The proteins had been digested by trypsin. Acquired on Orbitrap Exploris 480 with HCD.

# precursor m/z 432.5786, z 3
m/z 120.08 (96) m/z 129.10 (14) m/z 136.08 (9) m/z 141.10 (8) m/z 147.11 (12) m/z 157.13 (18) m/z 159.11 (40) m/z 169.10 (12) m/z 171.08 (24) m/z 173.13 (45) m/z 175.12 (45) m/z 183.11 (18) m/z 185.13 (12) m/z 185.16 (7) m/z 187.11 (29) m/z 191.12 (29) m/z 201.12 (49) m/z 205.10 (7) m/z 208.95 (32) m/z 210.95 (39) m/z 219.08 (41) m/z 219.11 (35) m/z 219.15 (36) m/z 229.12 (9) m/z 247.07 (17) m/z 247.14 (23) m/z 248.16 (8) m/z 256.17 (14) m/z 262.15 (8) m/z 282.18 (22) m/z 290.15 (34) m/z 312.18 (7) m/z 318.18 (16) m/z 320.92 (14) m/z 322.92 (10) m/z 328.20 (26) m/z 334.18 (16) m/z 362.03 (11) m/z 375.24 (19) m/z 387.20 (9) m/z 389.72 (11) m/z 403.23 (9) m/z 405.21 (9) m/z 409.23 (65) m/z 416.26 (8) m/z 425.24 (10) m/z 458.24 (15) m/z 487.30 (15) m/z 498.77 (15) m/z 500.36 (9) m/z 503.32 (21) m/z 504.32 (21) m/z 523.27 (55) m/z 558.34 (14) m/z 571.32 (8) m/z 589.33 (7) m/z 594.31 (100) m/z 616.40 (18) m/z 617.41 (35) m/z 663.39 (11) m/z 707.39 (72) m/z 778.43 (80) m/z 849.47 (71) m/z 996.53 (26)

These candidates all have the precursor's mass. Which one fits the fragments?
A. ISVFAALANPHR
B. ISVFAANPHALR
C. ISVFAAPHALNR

Option A, ISVFAALANPHR. b and y ions matched: 14 for A, 10 for B and 10 for C.

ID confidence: 0.99
Ions assigned: 120.08 imm(F); 157.13 AL-CO internal; 159.11 SV-CO internal; 169.10 SV-H2O internal; 173.13 a2; 175.12 y1; 183.11 b2-H2O; 185.13 AL internal; 187.11 SV internal; 191.12 FA-CO internal; 201.12 b2; 219.11 FA internal; 219.15 VF-CO internal; 247.14 VF internal; 256.17 AAL internal; 282.18 b3-H2O; 290.15 FAA internal; 312.18 y2; 318.18 VFA internal; 334.18 SVF internal; 389.72 y7(2+); 403.23 FAAL internal; 405.21 SVFA internal; 409.23 y3; 425.24 y8(2+); 498.77 y9(2+); 523.27 y4; 571.32 b6-H2O; 589.33 b6; 594.31 y5; 707.39 y6; 778.43 y7; 849.47 y8; 996.53 y9